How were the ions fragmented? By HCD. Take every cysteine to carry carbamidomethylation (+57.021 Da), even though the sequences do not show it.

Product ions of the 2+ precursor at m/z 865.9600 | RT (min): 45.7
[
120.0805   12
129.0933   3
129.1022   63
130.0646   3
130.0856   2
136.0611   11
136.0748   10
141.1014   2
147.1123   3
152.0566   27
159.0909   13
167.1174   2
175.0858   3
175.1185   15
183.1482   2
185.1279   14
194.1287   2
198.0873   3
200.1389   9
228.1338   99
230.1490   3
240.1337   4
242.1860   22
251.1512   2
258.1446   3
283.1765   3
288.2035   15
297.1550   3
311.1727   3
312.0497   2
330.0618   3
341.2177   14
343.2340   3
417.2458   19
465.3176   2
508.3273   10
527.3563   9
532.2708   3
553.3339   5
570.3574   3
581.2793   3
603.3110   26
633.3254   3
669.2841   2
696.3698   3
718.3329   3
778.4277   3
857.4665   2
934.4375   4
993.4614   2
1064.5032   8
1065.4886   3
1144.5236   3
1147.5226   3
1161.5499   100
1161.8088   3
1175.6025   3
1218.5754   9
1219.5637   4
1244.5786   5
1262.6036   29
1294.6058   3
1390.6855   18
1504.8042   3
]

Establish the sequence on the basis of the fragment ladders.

A precursor at m/z 865.9600 with charge 2+ means a neutral mass of 1729.905 Da.

The y series goes from the C-terminus, and its starting value is water plus a proton (19.018):
y1 175.1185: +156.1007 = R
y2 288.2035: +113.0850 = L/I
y3 417.2458: +129.0423 = E
y4 532.2708: +115.0250 = D
y5 603.3110: +71.0402 = A
y6 718.3329: +115.0219 = D
y8 993.4614: +275.1285 = perhaps F + Q, or K + M(+15.99) (order unknown)
y9 1064.5032: +71.0418 = A
y10 1161.5499: +97.0467 = P
y11 1262.6036: +101.0537 = T
y12 1390.6855: +128.0819 = K
Interval from the last y ion to the full peptide (MH+): 340.23 = an open gap

We read the b series from the N-terminus, starting from a proton (1.007):
b2 228.1338: +227.1265 = perhaps A + R, or L/I + N, or Q + V (order unknown)
b3 341.2177: +113.0839 = L/I
b5 570.3574: +229.1397 = perhaps K + T (order unknown)

These steps get as far as (227.1265 Da)LKTPA(275.1285 Da)DADELR, leaving the gaps open. Each L may be isoleucine.

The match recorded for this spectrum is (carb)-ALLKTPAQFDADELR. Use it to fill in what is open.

227.1265: (carb)-AL, 227.127 by calculation
275.1285: QF, 275.127 by calculation
Whole peptide: calculated 1729.900 Da, measured 1729.905.

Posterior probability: 99%
Identified fragments: imm. F (120.0805); y1 (175.1185); a2 (200.1389); b2 (228.1338); int KT (230.1490); int LK (242.1860); y2 (288.2035); int PAQ (297.1550); b3 (341.2177); int LKT (343.2340); y3 (417.2458); y4 (532.2708); b5-NH3 (553.3339); b5 (570.3574); y10(2+) (581.2793); y5 (603.3110); y6 (718.3329); y8 (993.4614); y9 (1064.5032); y10-NH3 (1144.5236); y10 (1161.5499); y11-H2O (1244.5786); y11 (1262.6036); y12 (1390.6855)